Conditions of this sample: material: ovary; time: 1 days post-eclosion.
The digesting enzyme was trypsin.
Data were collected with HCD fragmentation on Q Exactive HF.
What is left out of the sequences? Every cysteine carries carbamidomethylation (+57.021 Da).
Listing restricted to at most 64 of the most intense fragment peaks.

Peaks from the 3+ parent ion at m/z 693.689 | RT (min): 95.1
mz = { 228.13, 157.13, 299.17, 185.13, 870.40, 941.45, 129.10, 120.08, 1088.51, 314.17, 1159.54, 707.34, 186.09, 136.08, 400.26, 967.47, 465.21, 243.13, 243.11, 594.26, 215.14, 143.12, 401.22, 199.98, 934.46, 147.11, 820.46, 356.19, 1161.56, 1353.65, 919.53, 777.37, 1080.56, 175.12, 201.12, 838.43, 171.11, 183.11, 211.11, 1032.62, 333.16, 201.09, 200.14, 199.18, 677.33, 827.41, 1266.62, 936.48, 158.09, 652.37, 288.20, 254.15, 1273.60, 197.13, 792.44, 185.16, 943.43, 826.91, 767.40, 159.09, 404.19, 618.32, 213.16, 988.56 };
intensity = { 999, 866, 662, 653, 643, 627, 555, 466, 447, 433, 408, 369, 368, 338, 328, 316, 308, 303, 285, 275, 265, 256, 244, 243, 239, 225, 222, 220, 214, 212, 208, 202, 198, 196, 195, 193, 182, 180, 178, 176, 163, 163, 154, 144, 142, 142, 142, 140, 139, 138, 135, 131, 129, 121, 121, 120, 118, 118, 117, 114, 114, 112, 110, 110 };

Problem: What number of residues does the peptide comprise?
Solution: Residues: 19.

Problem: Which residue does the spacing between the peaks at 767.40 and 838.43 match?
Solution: Measured gap 71.03 versus residue mass 71.04: a match to alanine (A).

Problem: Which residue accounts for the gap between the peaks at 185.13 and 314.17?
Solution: They sit 129.04 apart, and that matches glutamate (E) (residue mass 129.04).

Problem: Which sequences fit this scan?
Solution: ALEIVAESGEIEADTFKEK - high, 99%

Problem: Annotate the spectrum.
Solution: 120.08 [F immonium], 129.10 [y1-H2O], 147.11 [y1], 157.13 [a2], 185.13 [b2], 314.17 [b3], 652.37 [y5], 677.33 [y12++], 767.40 [y6], 777.37 [y14++], 826.91 [y15++], 827.41 [y15++ 13C], 838.43 [y7], 967.47 [y8], 1080.56 [y9], 1266.62 [y11], 1353.65 [y12]
Probably mixed in: INAFAYLECSAK, charge 2, m/z 693.84; its peaks: 228.13 [b2], 299.17 [b3], 465.21 [y4], 594.26 [y5], 707.34 [y6], 870.40 [y7], 1088.51 [y9], 1159.54 [y10], 1273.60 [y11]